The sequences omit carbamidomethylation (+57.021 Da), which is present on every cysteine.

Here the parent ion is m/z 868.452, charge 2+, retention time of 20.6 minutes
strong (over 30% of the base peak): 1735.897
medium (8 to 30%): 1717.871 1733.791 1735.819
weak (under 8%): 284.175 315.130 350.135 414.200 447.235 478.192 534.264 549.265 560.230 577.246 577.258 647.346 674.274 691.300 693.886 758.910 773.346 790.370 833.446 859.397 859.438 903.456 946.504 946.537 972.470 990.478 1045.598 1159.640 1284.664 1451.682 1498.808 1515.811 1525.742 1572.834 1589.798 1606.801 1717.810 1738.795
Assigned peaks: [(284.175, "y2"), (315.130, "int. GEQ"), (350.135, "b3"), (414.200, "int. GEQV"), (447.235, "y3"), (478.192, "b4"), (534.264, "y4"), (549.265, "a5"), (560.230, "b5-NH3"), (577.258, "b5"), (647.346, "y5"), (674.274, "b6-NH3"), (691.300, "b6"), (693.886, "y12++"), (773.346, "b7-NH3"), (790.370, "b7"), (833.446, "y7"), (859.438, "precursor-H2O++"), (903.456, "b8"), (946.537, "y8"), (972.470, "b9-H2O"), (990.478, "b9"), (1045.598, "y9"), (1159.640, "y10"), (1498.808, "y13-NH3"), (1515.811, "y13"), (1572.834, "y14"), (1589.798, "b14"), (1735.897, "precursor")]
Best candidate: YGEQVNVLSVLSYHK (0.99)
Monoisotopic mass: 1734.8941 Da; Explained intensity: 77%; Source protein: Tetratricopeptide TPR_2 repeat protein (Amuc_1240, B2URI0); Species: Akkermansia muciniphila; Observed mass: 1734.889 Da; Residues whose order the peaks leave open: none

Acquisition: Sample organism: Akkermansia muciniphila ATCC BAA-835. The study asks how glycans shape growth and protein expression of Akkermansia muciniphila, Bifidobacterium breve and Bifidobacterium longum in monoculture and pairwise co-culture. Cultures were grown anaerobically for 24 h in BHI base medium alone or with glucose + N-acetylglucosamine, mucin or arabinoxylan, with three biological replicates each, and analysed by label-free proteomics. Sample conditions: strain: ATCC BAA-835; treatment: monoculture; medium: BHI base medium; material: cell pellet; time: 24 h. Proteins were cut into peptides with trypsin. Spectra were acquired on timsTOF Pro.